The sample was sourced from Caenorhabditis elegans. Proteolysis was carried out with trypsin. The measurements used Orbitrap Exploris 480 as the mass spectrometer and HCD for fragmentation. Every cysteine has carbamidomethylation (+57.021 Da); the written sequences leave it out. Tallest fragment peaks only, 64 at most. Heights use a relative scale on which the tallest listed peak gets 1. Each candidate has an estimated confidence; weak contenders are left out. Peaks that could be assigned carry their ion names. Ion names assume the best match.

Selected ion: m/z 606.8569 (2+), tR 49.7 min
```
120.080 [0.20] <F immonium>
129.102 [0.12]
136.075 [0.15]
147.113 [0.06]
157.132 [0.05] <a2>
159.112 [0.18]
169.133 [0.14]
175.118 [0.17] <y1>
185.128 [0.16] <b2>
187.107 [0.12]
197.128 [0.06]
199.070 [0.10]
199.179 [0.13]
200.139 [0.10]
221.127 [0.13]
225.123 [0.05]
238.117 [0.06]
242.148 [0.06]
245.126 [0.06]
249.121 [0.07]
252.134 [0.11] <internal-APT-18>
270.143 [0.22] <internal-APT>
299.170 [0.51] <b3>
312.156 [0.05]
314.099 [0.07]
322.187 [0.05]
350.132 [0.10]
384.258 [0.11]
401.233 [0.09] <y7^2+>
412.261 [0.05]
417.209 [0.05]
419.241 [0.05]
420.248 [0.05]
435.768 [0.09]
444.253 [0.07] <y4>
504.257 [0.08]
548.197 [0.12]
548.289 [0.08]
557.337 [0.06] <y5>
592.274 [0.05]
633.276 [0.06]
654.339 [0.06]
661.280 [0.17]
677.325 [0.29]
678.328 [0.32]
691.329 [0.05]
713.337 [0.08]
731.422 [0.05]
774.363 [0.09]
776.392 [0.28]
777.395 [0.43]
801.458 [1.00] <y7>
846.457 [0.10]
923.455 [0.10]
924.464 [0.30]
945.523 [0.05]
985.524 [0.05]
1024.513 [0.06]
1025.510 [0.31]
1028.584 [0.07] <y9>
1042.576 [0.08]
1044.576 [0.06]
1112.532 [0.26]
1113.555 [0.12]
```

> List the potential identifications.
LANLPFIAPTR (firm)

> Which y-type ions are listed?
y1, y4, y5, y7 and y9.

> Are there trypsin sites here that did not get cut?
Missed cleavages: none.

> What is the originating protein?
RING-type domain-containing protein (CELE_T05A12.4, H2L0J8), residues 1466 to 1476.